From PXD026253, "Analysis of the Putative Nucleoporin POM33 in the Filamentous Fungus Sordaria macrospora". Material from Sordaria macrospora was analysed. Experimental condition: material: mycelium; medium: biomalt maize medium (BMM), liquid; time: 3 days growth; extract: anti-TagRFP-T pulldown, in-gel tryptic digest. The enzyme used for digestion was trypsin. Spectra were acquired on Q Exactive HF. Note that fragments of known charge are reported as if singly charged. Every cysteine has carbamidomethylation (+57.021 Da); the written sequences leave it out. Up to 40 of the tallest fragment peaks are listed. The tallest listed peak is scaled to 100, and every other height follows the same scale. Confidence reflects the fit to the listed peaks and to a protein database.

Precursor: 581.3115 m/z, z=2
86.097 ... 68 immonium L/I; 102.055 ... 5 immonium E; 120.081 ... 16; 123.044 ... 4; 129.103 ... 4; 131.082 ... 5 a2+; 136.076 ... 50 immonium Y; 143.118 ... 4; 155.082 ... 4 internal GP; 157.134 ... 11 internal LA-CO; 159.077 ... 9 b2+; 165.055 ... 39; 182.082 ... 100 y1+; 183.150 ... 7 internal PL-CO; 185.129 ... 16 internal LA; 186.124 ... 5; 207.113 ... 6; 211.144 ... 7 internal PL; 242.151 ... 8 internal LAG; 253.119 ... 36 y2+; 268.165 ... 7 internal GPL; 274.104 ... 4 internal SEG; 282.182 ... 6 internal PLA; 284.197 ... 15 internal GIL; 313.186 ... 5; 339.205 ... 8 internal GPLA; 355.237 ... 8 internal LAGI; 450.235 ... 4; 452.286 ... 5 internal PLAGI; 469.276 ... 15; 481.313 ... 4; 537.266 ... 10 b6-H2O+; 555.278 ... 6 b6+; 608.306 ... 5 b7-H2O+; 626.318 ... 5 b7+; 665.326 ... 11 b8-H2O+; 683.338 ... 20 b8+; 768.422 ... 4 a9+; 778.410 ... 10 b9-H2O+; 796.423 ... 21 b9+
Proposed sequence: ASEGPLAGILAY
Probability correct: 0.99
Modified residues: none; Chemical formula: C53H84N12O17; Mass error: +0.6 ppm; Matched intensity: 81%; Cleavages seen: 7 of 11; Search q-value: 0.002; Source protein: Glyceraldehyde-3-phosphate dehydrogenase (GPD, Q8WZN0); Location: 264-275; Precursor neutral mass: 1160.608 Da; Cleavage: one end was not made by the enzyme